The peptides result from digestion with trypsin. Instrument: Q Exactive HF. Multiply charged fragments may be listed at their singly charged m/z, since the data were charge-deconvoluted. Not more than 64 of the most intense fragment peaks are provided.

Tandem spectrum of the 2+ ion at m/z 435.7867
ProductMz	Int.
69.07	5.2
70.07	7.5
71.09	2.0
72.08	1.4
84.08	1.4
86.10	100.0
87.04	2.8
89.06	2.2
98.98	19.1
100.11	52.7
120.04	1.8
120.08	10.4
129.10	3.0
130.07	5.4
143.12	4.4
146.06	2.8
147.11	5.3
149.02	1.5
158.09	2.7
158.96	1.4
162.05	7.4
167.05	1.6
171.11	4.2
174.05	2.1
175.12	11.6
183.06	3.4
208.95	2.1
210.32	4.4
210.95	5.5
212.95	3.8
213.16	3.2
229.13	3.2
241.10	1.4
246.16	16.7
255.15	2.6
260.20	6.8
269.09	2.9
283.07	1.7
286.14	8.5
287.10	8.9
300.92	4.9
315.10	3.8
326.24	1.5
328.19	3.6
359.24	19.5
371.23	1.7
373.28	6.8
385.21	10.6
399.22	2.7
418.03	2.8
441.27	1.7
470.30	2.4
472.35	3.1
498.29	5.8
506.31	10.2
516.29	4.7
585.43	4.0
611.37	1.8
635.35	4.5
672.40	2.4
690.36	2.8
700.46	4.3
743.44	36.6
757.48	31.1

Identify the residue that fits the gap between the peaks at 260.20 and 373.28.
The step is 113.08; leucine or isoleucine (L/I) has residue mass 113.08 and matches it.

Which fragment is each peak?
y1 +K 147.11, y2 +L 260.20, y3 +L 373.28, y4 +V 472.35, y5 +I 585.43, y6 +D 700.46, y7 +G 757.48, b2 +IG 171.11, b3 +D 286.14, b4 +I 399.22, b5 +V 498.29, b6 +L 611.37, y1-18 129.10, a2 143.12, a4 371.23, a5 470.30, int(IVL) 326.24, int(DIV) 328.19, int(GDIV) 385.21, int(DIVL) 441.27, V immonium 72.08, K-17 immonium 84.08, L/I immonium 86.10

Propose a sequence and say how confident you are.
* IGDIVLLK (prob. 99%)

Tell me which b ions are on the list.
b2, b3, b4, b5 and b6.